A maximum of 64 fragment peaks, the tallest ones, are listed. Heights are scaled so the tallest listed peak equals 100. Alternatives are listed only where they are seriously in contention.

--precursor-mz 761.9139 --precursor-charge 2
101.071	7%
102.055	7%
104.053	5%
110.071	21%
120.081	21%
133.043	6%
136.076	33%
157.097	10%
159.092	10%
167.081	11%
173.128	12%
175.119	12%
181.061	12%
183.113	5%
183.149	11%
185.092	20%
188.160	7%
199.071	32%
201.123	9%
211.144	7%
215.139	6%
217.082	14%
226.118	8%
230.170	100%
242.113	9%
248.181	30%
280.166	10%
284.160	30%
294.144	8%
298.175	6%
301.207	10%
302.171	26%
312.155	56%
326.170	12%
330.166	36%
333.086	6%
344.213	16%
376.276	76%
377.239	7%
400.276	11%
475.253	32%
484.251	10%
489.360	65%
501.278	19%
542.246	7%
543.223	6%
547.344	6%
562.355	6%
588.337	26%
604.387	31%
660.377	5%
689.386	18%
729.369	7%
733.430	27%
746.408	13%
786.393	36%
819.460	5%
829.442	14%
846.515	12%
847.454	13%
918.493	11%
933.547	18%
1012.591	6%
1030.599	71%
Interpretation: (ac)-SSLYPSLEDLK(tmt) (prob. 99%)
Mods: acetylation on the N-terminus and a TMT 6/10/11-plex tag on K11; Calculated monoisotopic mass: 1521.8129 Da; Explained intensity: 58%; Bond coverage: 9 of 10; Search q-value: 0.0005; Residues whose order the peaks leave open: S1-S2
Ion assignments:
- 376.276: y1
- 489.360: y2
- 604.387: y3
- 733.430: y4
- 846.515: y5
- 933.547: y6
- 1030.599: y7
- 217.082: b2
- 330.166: b3
- 1012.591: y7-18
- 199.071: b2-18
- 312.155: b3-18
- 102.055: a1
- 302.171: a3
- 157.097: internal PS-28
- 167.081: internal PS-18
- 173.128: internal SL-28
- 183.113: internal SL-18
- 185.092: internal PS
- 201.123: internal SL
- 280.166: internal PSL-18
- 298.175: internal PSL
- 542.246: internal PSLED
- 136.076: Imm-Y
- 230.170: tag ion

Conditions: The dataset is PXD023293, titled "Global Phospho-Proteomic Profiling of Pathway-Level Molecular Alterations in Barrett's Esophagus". Species of origin: Homo sapiens. Sample details: material: esophageal biopsy; multiplexed: Barrett's esophagus, paired adjacent normal and non-Barrett's control biopsies. The proteins were cleaved with trypsin. The peptides were measured on Q Exactive HF-X. Fragment peaks have been charge-reduced to 1+ wherever their charge could be determined.